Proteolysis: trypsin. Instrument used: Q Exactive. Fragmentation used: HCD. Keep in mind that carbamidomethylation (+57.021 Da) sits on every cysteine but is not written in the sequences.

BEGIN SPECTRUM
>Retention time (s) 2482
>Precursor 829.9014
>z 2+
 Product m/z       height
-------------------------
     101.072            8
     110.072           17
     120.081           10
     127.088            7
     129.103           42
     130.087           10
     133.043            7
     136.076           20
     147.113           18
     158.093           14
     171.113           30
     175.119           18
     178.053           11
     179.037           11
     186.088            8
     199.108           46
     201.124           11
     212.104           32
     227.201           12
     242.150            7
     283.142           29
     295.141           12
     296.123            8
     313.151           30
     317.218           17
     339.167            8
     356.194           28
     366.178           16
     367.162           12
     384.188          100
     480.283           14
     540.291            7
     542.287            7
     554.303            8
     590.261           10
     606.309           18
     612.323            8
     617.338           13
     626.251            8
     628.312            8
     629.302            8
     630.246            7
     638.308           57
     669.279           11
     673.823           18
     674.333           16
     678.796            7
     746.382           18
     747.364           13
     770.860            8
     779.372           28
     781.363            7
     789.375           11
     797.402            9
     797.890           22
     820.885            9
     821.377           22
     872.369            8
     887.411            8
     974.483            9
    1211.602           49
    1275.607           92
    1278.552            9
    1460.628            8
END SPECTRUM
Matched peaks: 110.072 [immonium H], 129.103 [y1-H2O], 130.087 [y1-NH3], 136.076 [immonium Y], 147.113 [y1], 158.093 [internal NA-CO], 171.113 [a2], 186.088 [internal NA], 199.108 [b2], 212.104 [internal PN], 283.142 [internal PNA], 295.141 [b3-H2O], 296.123 [b3-NH3], 313.151 [b3], 317.218 [y3], 356.194 [a4], 366.178 [b4-H2O], 367.162 [b4-NH3], 384.188 [b4], 480.283 [y4], 590.261 [b11^2], 606.309 [y11-CH4SO^2], 617.338 [y5], 629.302 [y11-H2O^2], 638.308 [y11^2], 673.823 [y12^2], 746.382 [y6], 770.860 [y14-NH3^2], 779.372 [y14^2], 781.363 [b8-NH3], 820.885 [precursor-H2O^2], 821.377 [precursor-NH3^2], 1211.602 [y11-CH4SO], 1275.607 [y11]
Call: TPNAPGM[Oxidation]LDEHYGLK (0.98)
Chemical formula: C72H111N19O24S
Calculated monoisotopic mass: 1657.7770 Da
Cleavages seen: 9 of 14
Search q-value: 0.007
Measured neutral mass: 1657.788 Da